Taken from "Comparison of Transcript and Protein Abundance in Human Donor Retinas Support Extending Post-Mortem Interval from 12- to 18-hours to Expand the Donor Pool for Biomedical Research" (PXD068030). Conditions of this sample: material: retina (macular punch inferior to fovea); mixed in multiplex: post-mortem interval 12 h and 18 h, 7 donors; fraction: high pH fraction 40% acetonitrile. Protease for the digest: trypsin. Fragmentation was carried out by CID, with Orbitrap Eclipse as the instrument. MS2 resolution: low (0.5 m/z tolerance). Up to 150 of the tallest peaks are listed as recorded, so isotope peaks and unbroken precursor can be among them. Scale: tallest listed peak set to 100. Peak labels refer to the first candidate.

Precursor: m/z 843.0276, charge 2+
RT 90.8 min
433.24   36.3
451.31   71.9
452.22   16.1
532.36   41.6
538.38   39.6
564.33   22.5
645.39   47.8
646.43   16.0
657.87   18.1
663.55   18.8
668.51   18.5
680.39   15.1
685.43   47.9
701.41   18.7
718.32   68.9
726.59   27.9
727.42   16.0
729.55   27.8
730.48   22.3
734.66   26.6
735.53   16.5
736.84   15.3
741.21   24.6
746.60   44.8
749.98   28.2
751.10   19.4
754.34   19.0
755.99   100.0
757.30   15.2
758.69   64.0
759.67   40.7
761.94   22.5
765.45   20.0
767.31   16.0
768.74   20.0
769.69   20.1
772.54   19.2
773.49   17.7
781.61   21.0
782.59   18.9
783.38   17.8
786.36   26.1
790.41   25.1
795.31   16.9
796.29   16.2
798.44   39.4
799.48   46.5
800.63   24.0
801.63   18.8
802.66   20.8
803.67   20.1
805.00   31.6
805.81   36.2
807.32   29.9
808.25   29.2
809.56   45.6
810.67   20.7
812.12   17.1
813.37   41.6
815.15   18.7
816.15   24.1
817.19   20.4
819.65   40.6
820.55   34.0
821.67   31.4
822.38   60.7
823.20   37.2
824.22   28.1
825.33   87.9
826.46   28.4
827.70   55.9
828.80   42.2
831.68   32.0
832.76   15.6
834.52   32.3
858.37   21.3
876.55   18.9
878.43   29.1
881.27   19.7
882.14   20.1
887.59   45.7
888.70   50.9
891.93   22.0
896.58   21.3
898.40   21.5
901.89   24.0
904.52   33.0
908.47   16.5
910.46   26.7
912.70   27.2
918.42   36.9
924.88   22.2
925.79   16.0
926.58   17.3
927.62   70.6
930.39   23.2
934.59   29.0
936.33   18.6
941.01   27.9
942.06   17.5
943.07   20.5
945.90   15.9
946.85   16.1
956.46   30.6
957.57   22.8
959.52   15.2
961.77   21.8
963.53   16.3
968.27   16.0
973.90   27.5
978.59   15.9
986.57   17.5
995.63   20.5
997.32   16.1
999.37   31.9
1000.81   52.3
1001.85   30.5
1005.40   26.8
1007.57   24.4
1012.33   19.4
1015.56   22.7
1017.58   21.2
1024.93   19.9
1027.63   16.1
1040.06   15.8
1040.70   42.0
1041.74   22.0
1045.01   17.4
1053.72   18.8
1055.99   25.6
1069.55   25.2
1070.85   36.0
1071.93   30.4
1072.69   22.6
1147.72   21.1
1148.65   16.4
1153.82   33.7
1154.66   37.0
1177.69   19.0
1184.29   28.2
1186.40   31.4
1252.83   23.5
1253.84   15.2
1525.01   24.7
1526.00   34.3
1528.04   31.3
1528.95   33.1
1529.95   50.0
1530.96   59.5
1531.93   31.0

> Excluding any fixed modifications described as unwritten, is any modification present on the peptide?
Yes. Mods: a TMTpro tag on the N-terminus and a TMTpro tag on K9.

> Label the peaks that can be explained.
m/z 451.31: y1
m/z 538.38: y2
m/z 685.43: y3
m/z 798.44: y4
m/z 927.62: y5
m/z 1040.70: y6
m/z 1153.82: y7
m/z 1252.83: y8
m/z 433.24: b1
m/z 532.36: b2
m/z 645.39: b3
m/z 887.59: b5
m/z 1000.81: b6
m/z 1147.72: b7
m/z 452.22: y1 isotope
m/z 646.43: b3 isotope
m/z 1001.85: b6 isotope
m/z 1041.74: y6 isotope
m/z 1148.65: b7 isotope
m/z 1253.84: y8 isotope

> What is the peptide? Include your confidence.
{"(tmtpro)-QVLLEIFSK(tmtpro)": "99%"}

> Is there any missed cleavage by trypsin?
None.

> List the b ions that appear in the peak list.
b1, b2, b3, b5, b6 and b7.

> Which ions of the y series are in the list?
y1, y2, y3, y4, y5, y6, y7 and y8.

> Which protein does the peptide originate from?
DNA-directed RNA polymerase III subunit RPC5 (POLR3E, Q9NVU0), residues 651 to 659.